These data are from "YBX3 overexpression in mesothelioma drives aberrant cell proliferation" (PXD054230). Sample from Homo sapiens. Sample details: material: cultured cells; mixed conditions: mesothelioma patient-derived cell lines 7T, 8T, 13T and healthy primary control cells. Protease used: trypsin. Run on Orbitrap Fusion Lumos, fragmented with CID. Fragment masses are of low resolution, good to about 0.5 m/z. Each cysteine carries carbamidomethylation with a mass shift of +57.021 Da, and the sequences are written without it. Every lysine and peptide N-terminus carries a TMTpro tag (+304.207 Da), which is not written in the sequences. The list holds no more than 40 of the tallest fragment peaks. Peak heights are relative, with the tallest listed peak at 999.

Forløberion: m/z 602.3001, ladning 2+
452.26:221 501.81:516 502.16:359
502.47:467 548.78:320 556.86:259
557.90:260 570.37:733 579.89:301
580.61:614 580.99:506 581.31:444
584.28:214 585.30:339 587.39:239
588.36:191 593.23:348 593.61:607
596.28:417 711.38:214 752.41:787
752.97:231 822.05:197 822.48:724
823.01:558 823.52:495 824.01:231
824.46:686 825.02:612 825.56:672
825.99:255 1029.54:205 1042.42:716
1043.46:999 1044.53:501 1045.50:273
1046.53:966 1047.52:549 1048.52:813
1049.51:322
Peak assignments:
752.41  y6
452.26  b1 +F
711.38  b3 +CV
1029.54  b6 +SCA
584.28  a2
593.61  prec-H2O^2
Leading candidate: FCVSCAR, probability 90%
Formula: C44[13C]7H83N13[15N]2O14S2; Monoisotopic mass: 1202.5861 Da; Precursor error: -0.4 ppm; Intensity explained: 12%; Backbone bonds with an ion: 3 of 6; Source protein: DNA (cytosine-5)-methyltransferase 1 (DNMT1, P26358); Species: Homo sapiens; Measured neutral mass: 1202.586 Da